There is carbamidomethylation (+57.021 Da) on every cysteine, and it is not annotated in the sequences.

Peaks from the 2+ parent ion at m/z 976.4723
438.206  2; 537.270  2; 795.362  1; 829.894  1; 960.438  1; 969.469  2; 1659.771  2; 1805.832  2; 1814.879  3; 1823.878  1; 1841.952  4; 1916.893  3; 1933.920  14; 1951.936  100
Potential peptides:
  HTQAVEELTEQLEQFK plus a sodium ion in place of a proton (+21.982 Da), site not determined, 0.40
Observed mass: 1950.930 Da
Ion assignments: 1814.88 is y15+, 438.21 is b4+, 537.27 is b5+, 795.36 is b7+, 829.89 is b14++, 1805.83 is b15+, 1951.94 is parent+

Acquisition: The origin of the sample is Mus musculus. The sample: material: sperm from caudal epididymis; time: 8 weeks old; multiplexed genotypes: Tmem232 knockout and wild type. Enzyme used for proteolysis: trypsin. Run on timsTOF Pro. These are deconvoluted peaks, so an ion of higher charge, the precursor included, can appear at its 1+ m/z.